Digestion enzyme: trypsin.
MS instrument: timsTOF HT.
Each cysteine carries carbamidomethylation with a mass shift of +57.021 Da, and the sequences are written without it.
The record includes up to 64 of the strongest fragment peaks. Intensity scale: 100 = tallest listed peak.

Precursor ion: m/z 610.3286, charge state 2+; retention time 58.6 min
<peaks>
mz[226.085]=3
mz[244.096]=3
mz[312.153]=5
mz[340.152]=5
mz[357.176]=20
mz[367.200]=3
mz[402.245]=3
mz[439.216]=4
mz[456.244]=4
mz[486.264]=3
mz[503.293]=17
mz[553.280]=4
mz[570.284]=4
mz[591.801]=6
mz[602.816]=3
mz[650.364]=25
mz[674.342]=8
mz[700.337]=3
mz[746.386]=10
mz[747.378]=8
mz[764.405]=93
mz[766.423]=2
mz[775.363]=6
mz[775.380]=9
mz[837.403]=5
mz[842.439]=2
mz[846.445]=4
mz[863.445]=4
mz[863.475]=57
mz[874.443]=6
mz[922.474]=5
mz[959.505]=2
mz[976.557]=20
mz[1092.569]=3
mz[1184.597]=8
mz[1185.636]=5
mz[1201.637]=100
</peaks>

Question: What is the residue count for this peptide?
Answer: 10 residues.

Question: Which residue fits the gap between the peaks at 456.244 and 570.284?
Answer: Here the gap is 114.040, a match for asparagine (N) with its residue mass of 114.043.

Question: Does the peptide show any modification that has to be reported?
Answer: No, nothing to report.

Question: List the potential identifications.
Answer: QDIVNFTQVR, probability 0.99

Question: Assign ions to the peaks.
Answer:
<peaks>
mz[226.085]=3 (b(2)-H2O)
mz[244.096]=3 (b(2))
mz[312.153]=5 (unknown)
mz[340.152]=5 (b(3)-NH3)
mz[357.176]=20 (b(3))
mz[367.200]=3 (unknown)
mz[402.245]=3 (y(3))
mz[439.216]=4 (b(4)-NH3)
mz[456.244]=4 (b(4))
mz[486.264]=3 (y(4)-NH3)
mz[503.293]=17 (y(4))
mz[553.280]=4 (unknown)
mz[570.284]=4 (b(5))
mz[591.801]=6 (unknown)
mz[602.816]=3 (unknown)
mz[650.364]=25 (y(5))
mz[674.342]=8 (unknown)
mz[700.337]=3 (b(6)-NH3)
mz[746.386]=10 (y(6)-H2O)
mz[747.378]=8 (y(6)-NH3)
mz[764.405]=93 (y(6))
mz[766.423]=2 (unknown)
mz[775.363]=6 (unknown)
mz[775.380]=9 (unknown)
mz[837.403]=5 (unknown)
mz[842.439]=2 (unknown)
mz[846.445]=4 (y(7)-NH3)
mz[863.445]=4 (unknown)
mz[863.475]=57 (y(7))
mz[874.443]=6 (unknown)
mz[922.474]=5 (unknown)
mz[959.505]=2 (unknown)
mz[976.557]=20 (y(8))
mz[1092.569]=3 (unknown)
mz[1184.597]=8 (unknown)
mz[1185.636]=5 (unknown)
mz[1201.637]=100 (unknown)
</peaks>

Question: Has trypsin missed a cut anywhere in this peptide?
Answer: No, none.

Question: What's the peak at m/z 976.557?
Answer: m/z 976.557 is y(8): the last 8 residues (IVNFTQVR), charge 1+.

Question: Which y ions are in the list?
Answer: y3, y4, y5, y6, y7 and y8.